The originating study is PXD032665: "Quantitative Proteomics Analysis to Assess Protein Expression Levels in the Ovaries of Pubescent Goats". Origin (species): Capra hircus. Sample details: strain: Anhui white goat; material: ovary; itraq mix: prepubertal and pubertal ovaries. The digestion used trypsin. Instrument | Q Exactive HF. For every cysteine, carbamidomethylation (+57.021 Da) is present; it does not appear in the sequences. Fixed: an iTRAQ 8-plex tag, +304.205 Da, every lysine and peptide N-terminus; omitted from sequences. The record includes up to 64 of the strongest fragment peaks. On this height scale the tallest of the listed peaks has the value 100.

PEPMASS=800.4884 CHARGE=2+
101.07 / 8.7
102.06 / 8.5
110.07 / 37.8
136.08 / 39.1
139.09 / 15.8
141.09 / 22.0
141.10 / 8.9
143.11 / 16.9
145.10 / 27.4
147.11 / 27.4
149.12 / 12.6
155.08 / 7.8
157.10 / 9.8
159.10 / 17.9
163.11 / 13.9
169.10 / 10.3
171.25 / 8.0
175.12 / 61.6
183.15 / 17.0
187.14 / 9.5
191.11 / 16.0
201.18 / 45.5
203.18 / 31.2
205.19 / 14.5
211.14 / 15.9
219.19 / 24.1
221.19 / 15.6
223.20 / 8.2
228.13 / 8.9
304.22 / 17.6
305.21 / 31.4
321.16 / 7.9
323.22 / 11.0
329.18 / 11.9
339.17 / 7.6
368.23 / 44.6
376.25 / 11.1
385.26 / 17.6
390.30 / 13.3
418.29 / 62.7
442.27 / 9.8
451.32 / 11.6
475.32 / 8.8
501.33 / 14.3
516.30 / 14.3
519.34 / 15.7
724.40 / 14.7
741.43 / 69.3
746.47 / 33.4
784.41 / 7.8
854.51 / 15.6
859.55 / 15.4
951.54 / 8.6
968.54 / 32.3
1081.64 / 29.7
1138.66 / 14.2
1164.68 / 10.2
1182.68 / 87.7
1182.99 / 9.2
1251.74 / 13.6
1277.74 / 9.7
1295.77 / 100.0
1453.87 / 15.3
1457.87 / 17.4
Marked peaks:
y1 +R	175.12
y3 +PL	385.26
y7	741.43
y8 +L	854.51
y9 +N	968.54
y10 +L	1081.64
y11 +T	1182.68
b1 +I	418.29
b2 +T	519.34
b4 +LN	746.47
b5 +L	859.55
y3-NH3	368.23
y7-NH3	724.40
y9-NH3	951.54
y11-H2O	1164.68
b2-H2O	501.33
b10-NH3	1295.77
a1	390.30
internal PA	169.10
internal LP-CO	183.15
internal LP	211.14
internal LN	228.13
internal TLN	329.18
internal TLNL	442.27
Possible peptides: {"ITLNLPASTPLR": "very strong"}
Chemical formula: C65[13C]7H126N19[15N]O20; Calculated mass: 1598.9662 Da; Error: -2.5 ppm; Intensity explained: 52%; Cleavages seen: 7 of 11; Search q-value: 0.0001